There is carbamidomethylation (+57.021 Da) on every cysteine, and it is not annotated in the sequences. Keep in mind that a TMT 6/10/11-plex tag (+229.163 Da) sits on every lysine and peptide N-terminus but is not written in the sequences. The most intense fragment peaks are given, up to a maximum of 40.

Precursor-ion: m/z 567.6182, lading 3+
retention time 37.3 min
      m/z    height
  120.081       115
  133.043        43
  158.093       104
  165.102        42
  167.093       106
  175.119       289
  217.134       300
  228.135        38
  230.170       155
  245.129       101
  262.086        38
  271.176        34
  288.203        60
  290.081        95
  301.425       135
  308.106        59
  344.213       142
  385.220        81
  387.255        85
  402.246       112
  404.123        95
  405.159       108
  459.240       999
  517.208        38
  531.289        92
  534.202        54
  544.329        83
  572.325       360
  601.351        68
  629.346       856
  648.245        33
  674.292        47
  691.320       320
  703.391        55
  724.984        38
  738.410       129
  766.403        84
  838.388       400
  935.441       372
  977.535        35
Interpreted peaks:
175.119  y1
288.203  y2
402.246  y3
531.289  y4
691.320  y5
838.388  y6
935.441  y7
344.213  b1
459.240  b2
572.325  b3
629.346  b4
766.403  b5
158.093  y1-NH3
271.176  y2-NH3
385.220  y3-NH3
674.292  y5-NH3
544.329  a3
601.351  a4
738.410  a5
217.134  internal PF-CO
228.135  internal NL
245.129  internal PF
262.086  internal CE-CO
290.081  internal CE
308.106  internal FC
404.123  internal CEN
405.159  internal PFC
517.208  internal CENL
534.202  internal PFCE
648.245  internal PFCEN
120.081  Imm-F
133.043  Imm-C(cam)
230.170  cleaved tag
Candidates, best first: {"NDLGHPFCENLR": 0.99}
Precursor error: +1.4 ppm
Share of listed intensity explained: 92%
Backbone bonds with an ion: 11 of 11
Protein match: Glycogen debranching enzyme (Agl, F8VPN4)
Location: 950-961
Observed mass: 1699.833 Da

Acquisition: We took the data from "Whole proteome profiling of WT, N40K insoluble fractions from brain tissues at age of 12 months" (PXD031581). The sample was sourced from Mus musculus. Experimental condition: run type: fraction series; material: hippocampus; time: 12 months of age; extract: RIPA-insoluble fraction (8 M urea, 2% SDS); tmt mix: wild type and N40K transgenic; fraction: 36. The sample was digested using trypsin. Instrument: Q Exactive HF, HCD.